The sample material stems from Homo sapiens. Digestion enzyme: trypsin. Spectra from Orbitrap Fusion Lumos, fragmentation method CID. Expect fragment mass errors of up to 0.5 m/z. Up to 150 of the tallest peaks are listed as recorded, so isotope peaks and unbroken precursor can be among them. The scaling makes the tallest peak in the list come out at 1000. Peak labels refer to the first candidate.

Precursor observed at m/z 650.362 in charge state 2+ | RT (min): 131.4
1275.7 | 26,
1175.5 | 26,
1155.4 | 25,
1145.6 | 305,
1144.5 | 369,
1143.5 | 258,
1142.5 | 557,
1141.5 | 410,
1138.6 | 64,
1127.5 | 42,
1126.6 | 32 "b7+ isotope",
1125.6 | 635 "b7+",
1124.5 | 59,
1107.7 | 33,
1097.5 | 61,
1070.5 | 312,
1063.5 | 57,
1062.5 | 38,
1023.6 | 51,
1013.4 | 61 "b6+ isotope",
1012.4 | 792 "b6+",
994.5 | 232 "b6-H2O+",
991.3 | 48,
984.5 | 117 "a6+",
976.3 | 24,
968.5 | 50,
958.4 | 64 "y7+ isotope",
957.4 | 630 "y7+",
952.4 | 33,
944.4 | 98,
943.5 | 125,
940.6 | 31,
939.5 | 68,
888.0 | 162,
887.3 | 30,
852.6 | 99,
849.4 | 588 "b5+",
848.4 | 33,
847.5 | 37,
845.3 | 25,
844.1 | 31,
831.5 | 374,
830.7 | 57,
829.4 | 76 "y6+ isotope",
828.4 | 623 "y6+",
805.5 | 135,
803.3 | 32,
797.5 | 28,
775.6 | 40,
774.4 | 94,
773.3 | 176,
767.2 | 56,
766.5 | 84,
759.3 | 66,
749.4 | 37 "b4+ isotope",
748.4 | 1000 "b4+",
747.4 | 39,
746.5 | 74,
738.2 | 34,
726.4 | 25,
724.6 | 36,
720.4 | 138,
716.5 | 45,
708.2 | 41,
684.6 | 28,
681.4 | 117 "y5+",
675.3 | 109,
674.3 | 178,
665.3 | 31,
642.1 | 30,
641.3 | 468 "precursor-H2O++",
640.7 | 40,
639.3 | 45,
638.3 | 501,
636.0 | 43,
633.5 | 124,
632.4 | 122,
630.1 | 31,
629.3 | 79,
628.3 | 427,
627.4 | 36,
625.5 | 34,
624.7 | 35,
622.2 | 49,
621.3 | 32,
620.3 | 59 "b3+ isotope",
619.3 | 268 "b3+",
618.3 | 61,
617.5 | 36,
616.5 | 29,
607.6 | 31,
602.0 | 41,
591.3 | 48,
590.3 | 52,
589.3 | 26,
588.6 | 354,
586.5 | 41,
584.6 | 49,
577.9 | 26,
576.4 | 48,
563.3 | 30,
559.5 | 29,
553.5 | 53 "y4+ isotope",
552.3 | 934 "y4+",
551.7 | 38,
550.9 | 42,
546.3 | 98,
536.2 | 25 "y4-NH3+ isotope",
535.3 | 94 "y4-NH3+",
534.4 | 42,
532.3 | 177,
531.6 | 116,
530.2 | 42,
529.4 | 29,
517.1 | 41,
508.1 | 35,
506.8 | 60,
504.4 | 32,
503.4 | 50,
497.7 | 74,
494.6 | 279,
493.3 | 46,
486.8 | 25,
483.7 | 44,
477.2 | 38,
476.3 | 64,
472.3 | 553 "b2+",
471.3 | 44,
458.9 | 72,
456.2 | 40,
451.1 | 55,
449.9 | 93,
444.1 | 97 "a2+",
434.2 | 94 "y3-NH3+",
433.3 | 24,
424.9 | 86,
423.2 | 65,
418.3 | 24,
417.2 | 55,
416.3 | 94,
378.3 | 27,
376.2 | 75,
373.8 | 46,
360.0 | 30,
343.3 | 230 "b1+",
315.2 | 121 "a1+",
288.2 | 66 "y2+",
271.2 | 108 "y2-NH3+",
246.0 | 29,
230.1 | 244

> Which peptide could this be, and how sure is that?
[TMT6plex]-LEFETYLR
Match confidence: almost certain
Not ruled out: none